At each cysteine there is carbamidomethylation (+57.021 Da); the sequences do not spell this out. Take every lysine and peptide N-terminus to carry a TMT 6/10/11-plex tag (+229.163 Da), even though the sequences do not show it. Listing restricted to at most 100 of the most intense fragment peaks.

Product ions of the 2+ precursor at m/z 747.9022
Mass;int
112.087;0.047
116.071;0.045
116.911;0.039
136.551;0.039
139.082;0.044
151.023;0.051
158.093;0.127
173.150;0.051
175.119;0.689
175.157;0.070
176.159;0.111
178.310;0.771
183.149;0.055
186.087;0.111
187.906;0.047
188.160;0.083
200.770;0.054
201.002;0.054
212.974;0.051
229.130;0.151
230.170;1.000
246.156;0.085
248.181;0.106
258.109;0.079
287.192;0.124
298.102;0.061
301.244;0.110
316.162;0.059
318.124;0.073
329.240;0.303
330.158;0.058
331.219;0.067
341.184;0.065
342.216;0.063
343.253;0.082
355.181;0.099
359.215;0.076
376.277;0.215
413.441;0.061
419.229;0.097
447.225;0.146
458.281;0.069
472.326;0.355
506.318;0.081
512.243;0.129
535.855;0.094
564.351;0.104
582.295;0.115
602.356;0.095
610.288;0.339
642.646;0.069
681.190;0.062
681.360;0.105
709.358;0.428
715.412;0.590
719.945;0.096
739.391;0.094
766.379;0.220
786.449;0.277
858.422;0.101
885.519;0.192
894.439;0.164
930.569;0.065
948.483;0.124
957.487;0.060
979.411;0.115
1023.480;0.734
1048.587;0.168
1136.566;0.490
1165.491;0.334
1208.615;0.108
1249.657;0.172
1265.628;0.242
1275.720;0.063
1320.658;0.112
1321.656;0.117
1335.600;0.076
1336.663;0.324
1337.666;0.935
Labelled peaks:
- 175.12: y1
- 246.16: y2
- 472.33: y4
- 786.45: y7
- 885.52: y8
- 1048.59: y9
- 1208.62: y10
- 287.19: b1
- 447.23: b2
- 610.29: b3
- 709.36: b4
- 766.38: b5
- 894.44: b6
- 1023.48: b7
- 1136.57: b8
- 1249.66: b9
- 158.09: y1-NH3
- 229.13: y2-NH3
- 342.22: y3-NH3
- 419.23: a2
- 582.30: a3
- 681.36: a4
- 739.39: p-NH3++
- 112.09: immonium R-NH3
- 230.17: whole tag
Best candidate: GCYVGQELIAR (99%)
Mods: only the fixed ones
Monoisotopic mass: 1493.7863 Da
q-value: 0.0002
Precursor neutral mass: 1493.790 Da

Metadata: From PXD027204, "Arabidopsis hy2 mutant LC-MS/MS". The sample was taken from Arabidopsis thaliana. The sample: strain: Col-4; material: seedlings; genotype: wild type; medium: half-strength Murashige and Skoog, 1% sucrose, agar; fraction: 5. Proteins were subjected to digestion with trypsin. Recorded with HCD fragmentation (instrument: Orbitrap Fusion Lumos).